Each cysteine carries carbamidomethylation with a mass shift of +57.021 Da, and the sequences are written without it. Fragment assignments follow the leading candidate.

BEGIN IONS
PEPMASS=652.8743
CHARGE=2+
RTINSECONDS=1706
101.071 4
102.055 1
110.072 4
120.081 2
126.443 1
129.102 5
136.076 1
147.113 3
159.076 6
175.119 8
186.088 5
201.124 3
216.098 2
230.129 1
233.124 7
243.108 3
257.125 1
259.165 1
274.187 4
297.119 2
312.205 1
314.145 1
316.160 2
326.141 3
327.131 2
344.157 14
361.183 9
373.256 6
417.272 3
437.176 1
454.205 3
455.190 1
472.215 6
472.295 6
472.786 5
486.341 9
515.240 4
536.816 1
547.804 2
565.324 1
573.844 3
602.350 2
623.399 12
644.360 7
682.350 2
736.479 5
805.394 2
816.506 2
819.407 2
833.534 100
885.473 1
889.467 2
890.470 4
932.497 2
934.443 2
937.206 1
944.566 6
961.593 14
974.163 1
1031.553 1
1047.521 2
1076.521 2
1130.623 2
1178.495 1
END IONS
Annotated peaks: 175.119 -> y1 +R, 274.187 -> y2 +V, 373.256 -> y3 +V, 486.341 -> y4 +L, 623.399 -> y5 +H, 736.479 -> y6 +L, 833.534 -> y7 +P, 417.272 -> y7²⁺, 961.593 -> y8 +Q, 573.844 -> y10²⁺ +GQ, 602.350 -> y11²⁺ +G, 159.076 -> b2 +TG, 216.098 -> b3 +G, 344.157 -> b4 +Q, 472.215 -> b5 +Q, 682.350 -> b7 +PL, 819.407 -> b8 +H, 932.497 -> b9 +L, 1031.553 -> b10 +V, 1130.623 -> b11 +V, 816.506 -> y7-NH3, 944.566 -> y8-NH3, 472.786 -> y8-NH3²⁺, 536.816 -> y9-NH3²⁺, 565.324 -> y10-NH3²⁺, 326.141 -> b4-H2O, 327.131 -> b4-NH3, 454.205 -> b5-H2O, 455.190 -> b5-NH3, 316.160 -> a4, 644.360 -> p-NH3²⁺, 186.088 -> int. GQ, 243.108 -> int. GGQ, 257.125 -> int. QQ, 314.145 -> int. GQQ, 101.071 -> imm. Q, 110.072 -> imm. H
Candidates: {"TGGQQPLHLVVR": 0.99}
Monoisotopic mass: 1303.7361 Da
Intensity explained: 79%
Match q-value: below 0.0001
Protein match: Ubiquitin-like domain-containing protein (SMACR_02556, A0A8S8ZFZ2)
Position in protein: 100-111
Species: Sordaria macrospora
Precursor neutral mass: 1303.734 Da

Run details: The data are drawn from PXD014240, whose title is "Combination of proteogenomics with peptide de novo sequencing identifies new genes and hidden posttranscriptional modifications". The biological source of the sample is Sordaria macrospora. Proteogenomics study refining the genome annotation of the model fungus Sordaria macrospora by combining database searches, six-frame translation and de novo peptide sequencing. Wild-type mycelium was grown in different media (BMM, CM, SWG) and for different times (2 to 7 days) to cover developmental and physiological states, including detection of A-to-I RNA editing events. The sample: strain: R19027 (wild type); genotype: wild type; genome: PRJNA391581; material: mycelium; time: 7 days; medium: BMM liquid medium; method: trypsin digestion, pH 8. Digestion enzyme: trypsin.